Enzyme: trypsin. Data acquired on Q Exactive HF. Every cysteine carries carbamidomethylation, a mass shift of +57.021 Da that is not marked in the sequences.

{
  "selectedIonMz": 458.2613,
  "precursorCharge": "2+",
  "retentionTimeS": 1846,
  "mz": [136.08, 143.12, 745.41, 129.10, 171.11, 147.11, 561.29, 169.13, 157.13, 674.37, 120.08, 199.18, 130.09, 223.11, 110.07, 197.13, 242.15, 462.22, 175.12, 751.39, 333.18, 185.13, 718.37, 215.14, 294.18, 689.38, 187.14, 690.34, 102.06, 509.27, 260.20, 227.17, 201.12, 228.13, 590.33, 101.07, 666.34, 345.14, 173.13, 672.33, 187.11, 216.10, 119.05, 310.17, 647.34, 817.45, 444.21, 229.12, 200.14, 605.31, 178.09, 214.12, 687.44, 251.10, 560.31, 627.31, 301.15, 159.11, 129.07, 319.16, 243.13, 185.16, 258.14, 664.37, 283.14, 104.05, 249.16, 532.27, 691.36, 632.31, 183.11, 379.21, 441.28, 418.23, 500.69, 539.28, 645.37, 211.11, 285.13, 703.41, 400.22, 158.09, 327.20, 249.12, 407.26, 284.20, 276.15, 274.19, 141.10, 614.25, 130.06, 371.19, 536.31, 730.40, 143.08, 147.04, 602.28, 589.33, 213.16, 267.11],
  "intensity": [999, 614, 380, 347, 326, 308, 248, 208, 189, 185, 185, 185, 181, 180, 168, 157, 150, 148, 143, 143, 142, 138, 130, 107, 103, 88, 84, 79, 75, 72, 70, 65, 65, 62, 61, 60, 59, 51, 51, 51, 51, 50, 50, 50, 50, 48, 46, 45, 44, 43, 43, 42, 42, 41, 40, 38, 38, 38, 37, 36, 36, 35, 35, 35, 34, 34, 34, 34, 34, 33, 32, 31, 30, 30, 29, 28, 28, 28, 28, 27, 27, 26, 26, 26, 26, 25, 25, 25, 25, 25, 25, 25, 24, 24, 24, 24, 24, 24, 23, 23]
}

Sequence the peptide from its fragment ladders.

The neutral mass calculated from the precursor m/z 458.2613 and charge 2+ is 914.508 Da.

y ladder (C-terminus first), start = water + proton (19.018):
y1 147.11: +128.09 = K
y2 276.15: +129.04 = E
y3 333.18: +57.03 = G
y4 462.22: +129.04 = E
y5 561.29: +99.07 = V
y6 674.37: +113.08 = L/I
y7 745.41: +71.04 = A
From the last y ion up to MH+: 170.11 = possibly A + V, or G + L/I

b ladder as read from the N-terminus, with a proton (1.007) as the base:
b2 171.11: +170.10 = possibly A + V, or G + L/I
b3 242.15: +71.04 = A

These singly charged ions give only part of the sequence: [170.10 Da]ALVEGEK. Each L may be isoleucine.

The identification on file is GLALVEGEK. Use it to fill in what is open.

The gap of 170.10 is GL, calculated 170.106.
Calculated mass 914.507 Da; observed 914.508 Da.

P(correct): 99%
Peak annotations: 143.12 a2 | 745.41 y7 | 129.10 y1-18 | 171.11 b2 | 147.11 y1 | 561.29 y5 | 674.37 y6 | 130.09 y1-17 | 242.15 b3 | 462.22 y4 | 751.39 b8-18 | 333.18 y3 | 102.06 immonium E | 444.21 y4-18 | 258.14 y2-18 | 284.20 internal ALV | 276.15 y2